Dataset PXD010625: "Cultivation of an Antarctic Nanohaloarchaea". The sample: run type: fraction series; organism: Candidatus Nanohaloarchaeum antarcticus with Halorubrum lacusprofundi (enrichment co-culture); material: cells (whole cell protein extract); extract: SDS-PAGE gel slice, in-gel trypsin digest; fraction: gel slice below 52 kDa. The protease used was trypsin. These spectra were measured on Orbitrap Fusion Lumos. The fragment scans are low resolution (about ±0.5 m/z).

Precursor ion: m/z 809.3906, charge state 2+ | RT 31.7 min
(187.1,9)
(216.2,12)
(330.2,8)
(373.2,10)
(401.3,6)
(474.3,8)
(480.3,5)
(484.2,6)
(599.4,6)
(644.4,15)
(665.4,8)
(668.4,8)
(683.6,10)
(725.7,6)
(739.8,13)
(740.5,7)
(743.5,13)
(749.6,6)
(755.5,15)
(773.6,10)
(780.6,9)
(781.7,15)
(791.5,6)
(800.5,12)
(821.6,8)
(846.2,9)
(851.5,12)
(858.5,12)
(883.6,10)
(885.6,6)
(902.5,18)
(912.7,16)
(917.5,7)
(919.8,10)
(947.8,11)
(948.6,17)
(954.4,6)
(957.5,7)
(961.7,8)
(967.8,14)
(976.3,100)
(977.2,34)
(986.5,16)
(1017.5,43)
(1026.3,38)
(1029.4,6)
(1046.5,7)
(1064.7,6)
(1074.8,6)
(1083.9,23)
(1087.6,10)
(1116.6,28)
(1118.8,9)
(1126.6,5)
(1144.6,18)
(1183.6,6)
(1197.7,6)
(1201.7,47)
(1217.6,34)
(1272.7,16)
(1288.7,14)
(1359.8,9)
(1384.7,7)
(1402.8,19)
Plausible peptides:
1. SQNATVDFSSTSFVK: 99%
Matched intensity: 29%
Bond coverage: 9 of 14
Observed mass: 1616.767 Da
Residues whose order the peaks leave open: S1-Q2, S10-T11, S12-K15
Matched peaks: 216.2 (b2), 330.2 (b3), 373.2 (a4), 401.3 (b4), 474.3 (a5), 480.3 (y4), 484.2 (b5-H2O), 668.4 (y6), 755.5 (y7), 800.5 (prec-H2O 2+), 885.6 (y8-NH3), 902.5 (y8), 1017.5 (y9), 1116.6 (y10), 1197.7 (a12), 1217.6 (y11), 1288.7 (y12), 1384.7 (y13-H2O), 1402.8 (y13)